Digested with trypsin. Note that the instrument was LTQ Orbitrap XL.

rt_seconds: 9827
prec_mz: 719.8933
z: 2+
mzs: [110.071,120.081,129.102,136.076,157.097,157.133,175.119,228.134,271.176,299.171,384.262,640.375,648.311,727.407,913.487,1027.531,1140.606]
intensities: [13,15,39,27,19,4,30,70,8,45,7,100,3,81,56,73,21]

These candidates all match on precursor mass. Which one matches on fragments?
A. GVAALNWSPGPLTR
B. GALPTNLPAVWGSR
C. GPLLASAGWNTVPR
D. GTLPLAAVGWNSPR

GVAALNWSPGPLTR, listed as A.

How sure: 99%
Peak labels: y6 640.375; y7 727.407; y9 1027.531; b3 228.134; y8 913.487; b4 299.171; a2 129.102; y1 175.119; y10 1140.606; b2 157.097; a4 271.176